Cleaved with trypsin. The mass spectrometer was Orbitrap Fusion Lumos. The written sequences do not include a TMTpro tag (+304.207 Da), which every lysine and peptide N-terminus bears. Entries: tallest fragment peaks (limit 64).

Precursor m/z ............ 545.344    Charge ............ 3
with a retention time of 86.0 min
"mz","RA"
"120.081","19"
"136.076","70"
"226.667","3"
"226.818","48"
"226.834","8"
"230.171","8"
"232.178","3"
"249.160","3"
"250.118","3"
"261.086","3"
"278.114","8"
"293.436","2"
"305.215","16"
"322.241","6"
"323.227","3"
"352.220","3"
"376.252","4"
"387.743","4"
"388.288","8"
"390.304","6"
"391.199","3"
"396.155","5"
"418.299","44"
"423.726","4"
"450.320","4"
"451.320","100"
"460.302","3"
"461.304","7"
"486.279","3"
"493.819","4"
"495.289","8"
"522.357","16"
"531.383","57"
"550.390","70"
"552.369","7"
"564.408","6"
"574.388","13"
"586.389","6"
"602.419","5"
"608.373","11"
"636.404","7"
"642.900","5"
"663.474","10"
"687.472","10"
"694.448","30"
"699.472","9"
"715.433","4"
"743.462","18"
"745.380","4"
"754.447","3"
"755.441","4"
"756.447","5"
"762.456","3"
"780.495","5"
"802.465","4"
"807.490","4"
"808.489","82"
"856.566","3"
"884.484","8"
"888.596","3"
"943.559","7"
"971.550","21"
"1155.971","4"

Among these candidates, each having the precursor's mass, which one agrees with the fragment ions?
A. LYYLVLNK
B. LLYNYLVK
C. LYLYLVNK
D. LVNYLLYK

B, namely LLYNYLVK.

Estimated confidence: 0.99
Peaks accounted for: imm Y (136.08), internal YN-CO (250.12), internal YN (278.11), intact tag (305.22), a1 (390.30), internal LYN (391.20), b1 (418.30), y1 (451.32), b2 (531.38), y2 (550.39), y3 (663.47), b3 (694.45), a4 (780.50), b4 (808.49), a5 (943.56), b5 (971.55)
Probable second peptide in the scan: VGLLFSYTK, 3+, precursor 546.00. Ions: b2 (461.30), y2 (552.37), b3 (574.39), b4 (687.47), y3 (715.43), y4 (802.47)